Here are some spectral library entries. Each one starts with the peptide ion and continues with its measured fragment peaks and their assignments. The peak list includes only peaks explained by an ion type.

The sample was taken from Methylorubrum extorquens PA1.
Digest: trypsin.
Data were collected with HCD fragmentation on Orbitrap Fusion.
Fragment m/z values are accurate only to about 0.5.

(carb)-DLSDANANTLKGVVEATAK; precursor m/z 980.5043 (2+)
-----
129.1 / 14 (y1-H2O)
147.2 / 15 (y1)
218.1 / 19 (y2)
272.1 / 20 (b2)
319.3 / 16 (y3)
359.2 / 5 (b3)
390.2 / 11 (y4)
456.3 / 10 (b4-H2O)
474.0 / 17 (b4)
501.2 / 8 (y5-H2O)
519.3 / 9 (y5)
618.4 / 11 (y6)
708.5 / 24 (y14^2+)
717.4 / 9 (y7)
730.3 / 13 (b7)
744.2 / 18 (y15^2+)
774.5 / 28 (y8)
801.4 / 12 (y16^2+)
901.5 / 27 (y18^2+)
927.3 / 8 (b9-H2O)
945.5 / 10 (b9)
972.0 / 100 (precursor-H2O^2+)
1015.6 / 24 (y10)
1116.7 / 17 (y11)
1230.9 / 17 (y12)
1231.7 / 9 (y12 isotope)
1243.9 / 6 (b12)
1302.0 / 17 (y13)
1325.7 / 7 (b13-NH3)
1342.6 / 6 (b13)
1602.1 / 7 (y16)
-----
ID confidence: 85%

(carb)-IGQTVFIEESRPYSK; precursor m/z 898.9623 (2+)
-----
129.2 / 24 (a1 or y1-H2O)
157.0 / 15 (b1)
214.1 / 6 (b2)
234.2 / 15 (y2)
342.1 / 11 (b3)
425.2 / 44 (b4-H2O)
426.3 / 56 (b4-NH3)
443.2 / 42 (b4)
494.3 / 22 (y4)
524.3 / 57 (b5-H2O)
525.1 / 5 (b5-H2O isotope)
628.5 / 19 (y10^2+)
650.3 / 11 (y5)
672.4 / 8 (b6-NH3)
678.0 / 19 (y11^2+)
689.5 / 17 (b6)
690.4 / 7 (b6 isotope)
728.3 / 23 (y12^2+)
737.4 / 9 (y6)
821.1 / 88 (y14^2+)
866.4 / 38 (y7)
867.5 / 15 (y7 isotope)
995.5 / 52 (y8)
996.5 / 9 (y8 isotope)
1042.5 / 6 (b9-H2O)
1108.7 / 69 (y9)
1109.6 / 13 (y9 isotope)
1255.6 / 100 (y10)
1256.7 / 22 (y10 isotope)
1303.7 / 11 (b11)
1304.5 / 7 (b11 isotope)
1354.8 / 22 (y11)
1355.8 / 9 (y11 isotope)
1455.8 / 22 (y12)
1535.9 / 6 (a13)
1623.8 / 5 (y14-NH3)
-----
ID confidence: 90%

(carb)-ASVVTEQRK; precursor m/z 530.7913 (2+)
-----
115.1 / 10 (b1)
147.2 / 2 (y1)
184.1 / 10 (b2-H2O)
202.1 / 31 (b2)
273.2 / 10 (a3)
283.1 / 56 (b3-H2O)
301.1 / 43 (b3)
303.1 / 9 (y2)
331.1 / 12 (y5^2+)
380.8 / 32 (y6^2+)
400.2 / 13 (b4)
430.2 / 25 (y7^2+)
431.2 / 45 (y3)
432.1 / 8 (y3 isotope)
473.9 / 33 (y8^2+)
501.3 / 3 (b5)
521.7 / 15 (precursor-H2O^2+)
560.3 / 19 (y4)
643.3 / 5 (y5-H2O)
661.3 / 100 (y5)
662.4 / 25 (y5 isotope)
760.5 / 78 (y6)
761.5 / 23 (y6 isotope)
859.4 / 12 (y7)
860.5 / 2 (y7 isotope)
946.6 / 7 (y8)
947.6 / 3 (y8 isotope)
-----
ID confidence: 90%